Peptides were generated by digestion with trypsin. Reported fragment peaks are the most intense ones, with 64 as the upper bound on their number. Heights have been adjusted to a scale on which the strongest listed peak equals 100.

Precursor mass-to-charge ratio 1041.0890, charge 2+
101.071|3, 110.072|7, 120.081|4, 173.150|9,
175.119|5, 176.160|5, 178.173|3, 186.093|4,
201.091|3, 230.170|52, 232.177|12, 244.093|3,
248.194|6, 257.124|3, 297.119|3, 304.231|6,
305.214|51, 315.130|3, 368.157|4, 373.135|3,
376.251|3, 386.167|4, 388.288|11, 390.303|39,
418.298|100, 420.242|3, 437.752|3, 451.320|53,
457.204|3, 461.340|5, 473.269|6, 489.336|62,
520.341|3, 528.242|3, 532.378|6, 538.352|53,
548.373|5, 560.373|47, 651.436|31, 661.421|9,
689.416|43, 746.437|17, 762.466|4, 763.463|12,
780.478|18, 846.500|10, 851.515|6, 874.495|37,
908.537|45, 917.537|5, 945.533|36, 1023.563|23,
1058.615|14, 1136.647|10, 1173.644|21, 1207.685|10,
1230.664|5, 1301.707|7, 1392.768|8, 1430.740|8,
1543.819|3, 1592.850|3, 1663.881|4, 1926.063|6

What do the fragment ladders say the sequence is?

With a charge of 2+, the precursor at m/z 1041.0890 amounts to 2080.163 Da as a neutral molecule.

Reading the y ions from the C-terminus, with water plus a proton (19.018) as the start:
y1 451.320: +432.302 = K(+304.21)
y2 538.352: +87.032 = S
y3 651.436: +113.084 = L/I
y4 780.478: +129.042 = E
y5 851.515: +71.037 = A
y6 908.537: +57.022 = G
y7 1023.563: +115.026 = D
y8 1136.647: +113.084 = L/I
y9 1207.685: +71.038 = A
y11 1392.768: +185.083 = tentatively A + N, or G + Q, order unknown
y13 1592.850: +200.082 = tentatively A + E, order unknown
y14 1663.881: +71.031 = A
From the last y ion up to MH+: 417.29 = L/I with the terminal +304.21

Reading from the N-terminal end, the b series starts at a proton (1.007):
b1 418.298: +417.291 = L/I with the terminal +304.21
b2 489.336: +71.038 = A
b3 560.373: +71.037 = A
b4 689.416: +129.043 = E
b5 746.437: +57.021 = G
b6 874.495: +128.058 = Q
b7 945.533: +71.038 = A
b8 1058.615: +113.082 = L/I
b9 1173.644: +115.029 = D
b10 1230.664: +57.020 = G
b11 1301.707: +71.043 = A
b12 1430.740: +129.033 = E
b13 1543.819: +113.079 = L/I
From the end of the b ladder to the whole peptide (MH+, less water): 519.34 = tentatively K(+304.21) + S, order unknown

Peptide match (+304.21)-LAAEGQAIDGAELSK(+304.21); calc. mass 2080.166 Da. The steps do not tell L from I, so the letters chosen there are not shown by the ladders.

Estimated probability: 99%
Annotation: y1 at 451.32, y2 at 538.35, y3 at 651.44, y4 at 780.48, y5 at 851.52, y6 at 908.54, y7 at 1023.56, y8 at 1136.65, y9 at 1207.69, y11 at 1392.77, y13 at 1592.85, y14 at 1663.88, b1 at 418.30, b2 at 489.34, b3 at 560.37, b4 at 689.42, b5 at 746.44, b6 at 874.50, b7 at 945.53, b8 at 1058.62, b9 at 1173.64, b10 at 1230.66, b11 at 1301.71, b12 at 1430.74, b13 at 1543.82, y2-H2O at 520.34, y4-H2O at 762.47, a1 at 390.30, a2 at 461.34, a3 at 532.38, a4 at 661.42, a6 at 846.50, a7 at 917.54, int DGA at 244.09, int GQA at 257.12, int EGQ-H2O at 297.12, int EGQ at 315.13, int DGAE at 373.14, int AEGQ at 386.17, imm Q at 101.07, tag ion at 305.21